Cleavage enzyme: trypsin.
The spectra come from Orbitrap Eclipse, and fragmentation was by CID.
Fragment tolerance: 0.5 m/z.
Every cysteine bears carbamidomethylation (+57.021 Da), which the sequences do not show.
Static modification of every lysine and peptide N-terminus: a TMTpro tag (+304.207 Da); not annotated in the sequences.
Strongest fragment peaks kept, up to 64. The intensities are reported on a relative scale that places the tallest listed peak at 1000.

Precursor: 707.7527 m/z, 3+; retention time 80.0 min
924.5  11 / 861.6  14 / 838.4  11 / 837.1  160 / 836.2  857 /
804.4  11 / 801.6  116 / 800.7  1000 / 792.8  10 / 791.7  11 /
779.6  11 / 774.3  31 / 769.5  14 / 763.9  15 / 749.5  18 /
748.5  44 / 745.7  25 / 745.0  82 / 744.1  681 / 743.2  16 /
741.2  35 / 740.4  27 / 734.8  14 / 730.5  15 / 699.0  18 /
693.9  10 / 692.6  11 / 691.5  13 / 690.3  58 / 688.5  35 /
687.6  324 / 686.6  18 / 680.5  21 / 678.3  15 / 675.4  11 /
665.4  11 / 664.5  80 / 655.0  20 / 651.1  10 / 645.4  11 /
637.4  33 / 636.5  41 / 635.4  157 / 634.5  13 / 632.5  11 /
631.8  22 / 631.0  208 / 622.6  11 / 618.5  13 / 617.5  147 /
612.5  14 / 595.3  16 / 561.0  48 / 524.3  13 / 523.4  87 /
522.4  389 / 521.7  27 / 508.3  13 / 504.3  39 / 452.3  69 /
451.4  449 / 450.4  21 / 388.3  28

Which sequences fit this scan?
EQLEAEGQALLLAK
Match confidence: confident, 99%

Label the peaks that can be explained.
451.4 y1, 452.3 y1 M+1, 504.3 y2-H2O, 522.4 y2, 523.4 y2 M+1, 617.5 y3-H2O, 618.5 y3-H2O M+1, 631.0 b9++, 635.4 y3, 636.5 y3 M+1, 687.6 b10++, 744.1 b11++, 748.5 y4, 749.5 y4 M+1, 800.7 b12++, 836.2 b13++

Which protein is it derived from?
Rootletin (CROCC, Q5TZA2), residues 928 to 941.

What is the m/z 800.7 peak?
m/z: 800.7 | Ion: b12++ | Description: the first 12 residues (EQLEAEGQALLL), charge 2+